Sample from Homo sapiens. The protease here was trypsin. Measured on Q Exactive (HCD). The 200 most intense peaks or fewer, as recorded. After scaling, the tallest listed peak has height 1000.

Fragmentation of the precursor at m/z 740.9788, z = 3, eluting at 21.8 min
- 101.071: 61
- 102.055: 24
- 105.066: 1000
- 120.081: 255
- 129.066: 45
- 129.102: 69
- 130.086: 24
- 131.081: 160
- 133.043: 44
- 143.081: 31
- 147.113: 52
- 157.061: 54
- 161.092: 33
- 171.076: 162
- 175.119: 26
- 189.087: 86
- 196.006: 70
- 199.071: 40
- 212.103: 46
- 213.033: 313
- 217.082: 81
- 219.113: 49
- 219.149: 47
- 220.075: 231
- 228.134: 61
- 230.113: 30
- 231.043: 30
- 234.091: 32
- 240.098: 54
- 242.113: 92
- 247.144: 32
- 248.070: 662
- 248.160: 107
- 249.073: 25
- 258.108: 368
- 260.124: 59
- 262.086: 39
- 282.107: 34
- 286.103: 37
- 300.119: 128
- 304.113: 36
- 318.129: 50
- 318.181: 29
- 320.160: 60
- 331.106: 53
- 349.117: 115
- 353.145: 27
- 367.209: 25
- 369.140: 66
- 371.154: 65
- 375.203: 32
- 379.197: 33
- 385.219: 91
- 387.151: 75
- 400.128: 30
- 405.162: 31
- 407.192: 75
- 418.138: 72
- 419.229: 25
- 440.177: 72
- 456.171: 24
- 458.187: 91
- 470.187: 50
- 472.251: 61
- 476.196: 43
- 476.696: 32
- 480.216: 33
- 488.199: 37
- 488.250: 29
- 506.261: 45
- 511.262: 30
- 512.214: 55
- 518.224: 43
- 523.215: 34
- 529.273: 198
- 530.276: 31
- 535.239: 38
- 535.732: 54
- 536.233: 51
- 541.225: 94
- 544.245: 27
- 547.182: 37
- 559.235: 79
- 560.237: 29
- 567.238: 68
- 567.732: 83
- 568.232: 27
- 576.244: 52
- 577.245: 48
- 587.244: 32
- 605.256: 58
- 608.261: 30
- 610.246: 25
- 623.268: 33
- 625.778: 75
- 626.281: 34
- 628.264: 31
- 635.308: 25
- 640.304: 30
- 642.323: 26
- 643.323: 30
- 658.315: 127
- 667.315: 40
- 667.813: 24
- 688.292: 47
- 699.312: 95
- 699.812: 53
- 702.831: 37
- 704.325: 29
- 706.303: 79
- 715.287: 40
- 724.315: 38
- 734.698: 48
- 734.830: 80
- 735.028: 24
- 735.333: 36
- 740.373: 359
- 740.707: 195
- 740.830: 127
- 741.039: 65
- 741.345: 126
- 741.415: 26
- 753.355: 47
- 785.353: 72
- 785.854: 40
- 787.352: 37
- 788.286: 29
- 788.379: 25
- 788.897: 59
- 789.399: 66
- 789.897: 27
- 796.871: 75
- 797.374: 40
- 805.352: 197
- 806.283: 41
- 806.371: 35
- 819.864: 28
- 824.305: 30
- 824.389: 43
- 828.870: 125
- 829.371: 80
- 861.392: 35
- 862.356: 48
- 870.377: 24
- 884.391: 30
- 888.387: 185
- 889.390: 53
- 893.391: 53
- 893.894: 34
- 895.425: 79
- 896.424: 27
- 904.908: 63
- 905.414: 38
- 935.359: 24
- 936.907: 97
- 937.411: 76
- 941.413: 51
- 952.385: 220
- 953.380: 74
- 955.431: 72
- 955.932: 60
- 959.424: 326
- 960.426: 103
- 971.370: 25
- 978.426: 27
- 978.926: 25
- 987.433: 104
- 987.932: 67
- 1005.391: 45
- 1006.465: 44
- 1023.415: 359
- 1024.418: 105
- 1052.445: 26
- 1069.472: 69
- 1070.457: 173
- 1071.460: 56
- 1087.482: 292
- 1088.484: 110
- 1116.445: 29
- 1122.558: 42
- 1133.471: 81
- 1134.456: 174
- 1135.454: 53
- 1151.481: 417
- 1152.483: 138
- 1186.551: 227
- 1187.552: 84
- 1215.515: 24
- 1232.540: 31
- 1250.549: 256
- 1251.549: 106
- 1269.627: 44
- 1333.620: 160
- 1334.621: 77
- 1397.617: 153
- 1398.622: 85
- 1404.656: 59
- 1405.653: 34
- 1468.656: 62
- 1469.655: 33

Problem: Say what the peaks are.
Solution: 147.113 -> y1 +K | 248.160 -> y2 +T | 385.219 -> y3 +H | 472.251 -> y4 +S | 529.273 -> y5 +G | 658.315 -> y6 +E | 805.352 -> y7 +M[Oxidation] | 952.385 -> y8 +M[Oxidation] | 1023.415 -> y9 +A | 512.214 -> y9++ | 1151.481 -> y10 +Q | 576.244 -> y10++ | 1250.549 -> y11 +V | 625.778 -> y11++ | 1397.617 -> y12 +F | 699.312 -> y12++ | 1468.656 -> y13 +A | 734.830 -> y13++ | 785.353 -> y14++ +T | 828.870 -> y15++ +S | 893.391 -> y16++ +E | 936.907 -> y17++ +S | 987.433 -> y18++ +T | 248.070 -> b2 +SC[Carbamidomethyl] | 349.117 -> b3 +T | 824.305 -> b8 | 971.370 -> b9 +F | 129.102 -> y1-H2O | 130.086 -> y1-NH3 | 367.209 -> y3-H2O | 511.262 -> y5-H2O | 640.304 -> y6-H2O | 888.387 -> y8-CH4SO | 935.359 -> y8-NH3 | 959.424 -> y9-CH4SO | 480.216 -> y9-CH4SO++ | 1087.482 -> y10-CH4SO | 1133.471 -> y10-H2O | 1134.456 -> y10-NH3 | 544.245 -> y10-CH4SO++ | 567.238 -> y10-H2O++ | 567.732 -> y10-NH3++ | 1186.551 -> y11-CH4SO | 1232.540 -> y11-H2O | 1333.620 -> y12-CH4SO | 667.315 -> y12-CH4SO++ | 1404.656 -> y13-CH4SO | 702.831 -> y13-CH4SO++ | 753.355 -> y14-CH4SO++ | 796.871 -> y15-CH4SO++ | 819.864 -> y15-H2O++ | 861.392 -> y16-CH4SO++ | 884.391 -> y16-H2O++ | 904.908 -> y17-CH4SO++ | 955.431 -> y18-CH4SO++ | 978.426 -> y18-H2O++ | 331.106 -> b3-H2O | 418.138 -> b4-H2O | 547.182 -> b5-H2O | 220.075 -> a2 | 161.092 -> internal TS-CO | 171.076 -> internal TS-H2O | 189.087 -> internal TS | 199.071 -> internal SE-H2O | 217.082 -> internal SE | 219.113 -> internal AF | 219.149 -> internal FV-CO | 228.134 -> internal VQ | 234.091 -> internal C[Carbamidomethyl]T-CO | 242.113 -> internal STA-H2O | 247.144 -> internal FV | 260.124 -> internal STA | 262.086 -> internal C[Carbamidomethyl]T | 286.103 -> internal SES-H2O | 300.119 -> internal TSE-H2O | 304.113 -> internal SES | 318.129 -> internal TSE | 318.181 -> internal AFV | 320.160 -> internal TAF | 375.203 -> internal FVQ | 405.162 -> internal TSES | 407.192 -> internal STAF | 419.229 -> internal TAFV | 101.071 -> immonium Q | 102.055 -> immonium E | 120.081 -> immonium F | 133.043 -> immonium C(cam) | 249.073 -> b2 13C | 530.276 -> y5 13C | 568.232 -> y10-NH3++ 13C | 626.281 -> y11++ 13C | 667.813 -> y12-CH4SO++ 13C | 699.812 -> y12++ 13C | 735.333 -> y13++ 13C | 785.854 -> y14++ 13C | 797.374 -> y15-CH4SO++ 13C | 829.371 -> y15++ 13C | 889.390 -> y8-CH4SO 13C | 893.894 -> y16++ 13C | 905.414 -> y17-CH4SO++ 13C | 937.411 -> y17++ 13C | 953.380 -> y8 13C | 955.932 -> y18-CH4SO++ 13C | 960.426 -> y9-CH4SO 13C | 978.926 -> y18-H2O++ 13C | 987.932 -> y18++ 13C | 1024.418 -> y9 13C | 1088.484 -> y10-CH4SO 13C | 1135.454 -> y10-NH3 13C | 1152.483 -> y10 13C | 1187.552 -> y11-CH4SO 13C | 1251.549 -> y11 13C | 1334.621 -> y12-CH4SO 13C | 1398.622 -> y12 13C | 1405.653 -> y13-CH4SO 13C | 1469.655 -> y13 13C

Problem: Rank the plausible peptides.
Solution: SC[Carbamidomethyl]TSESTAFVQAM[Oxidation]M[Oxidation]EGSHTK
Reliability: very high, 99%